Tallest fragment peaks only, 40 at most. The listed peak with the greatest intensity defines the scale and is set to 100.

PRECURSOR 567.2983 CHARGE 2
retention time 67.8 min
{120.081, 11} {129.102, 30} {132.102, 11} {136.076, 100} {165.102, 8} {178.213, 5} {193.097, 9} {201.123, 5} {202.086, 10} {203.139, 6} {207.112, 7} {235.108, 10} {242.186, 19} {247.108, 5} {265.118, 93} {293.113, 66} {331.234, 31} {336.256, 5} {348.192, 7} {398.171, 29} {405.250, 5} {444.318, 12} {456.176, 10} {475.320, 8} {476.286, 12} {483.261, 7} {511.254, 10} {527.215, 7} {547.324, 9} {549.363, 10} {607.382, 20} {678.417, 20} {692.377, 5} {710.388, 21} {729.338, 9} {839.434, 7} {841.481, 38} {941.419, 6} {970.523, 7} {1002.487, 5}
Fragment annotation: 132.102: y1 +I | 203.139: y2 +A | 331.234: y3 +K | 444.318: y4 +L | 607.382: y5 +Y | 678.417: y6 +A | 841.481: y7 +Y | 970.523: y8 +E | 293.113: b2 +YE | 456.176: b3 +Y | 527.215: b4 +A | 1002.487: b8 | 265.118: a2 | 207.112: internal YA-CO | 235.108: internal YA | 242.186: internal LK | 348.192: internal AYL | 398.171: internal YAY | 405.250: internal YLK | 476.286: internal AYLK | 511.254: internal YAYL | 136.076: imm(Y)
Likeliest peptide: YEYAYLKAI
Certainty: very strong
Formula: C56H80N10O15
Monoisotopic mass: 1132.5805 Da
Precursor mass error: +1.4 ppm
Backbone bonds with an ion: 8 of 8
Neutral mass: 1132.582 Da
Residues the ladder does not order: none

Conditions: In terms of species, the sample is from Homo sapiens. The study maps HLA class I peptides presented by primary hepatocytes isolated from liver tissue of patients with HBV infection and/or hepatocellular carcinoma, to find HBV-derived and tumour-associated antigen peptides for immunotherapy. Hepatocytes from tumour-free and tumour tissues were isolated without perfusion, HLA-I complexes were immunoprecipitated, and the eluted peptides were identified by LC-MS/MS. Experimental condition: extract: HLA-I bound peptides (immunoprecipitation). The workflow contained no protease digestion step. Instrument and fragmentation method: Orbitrap Fusion Lumos, HCD.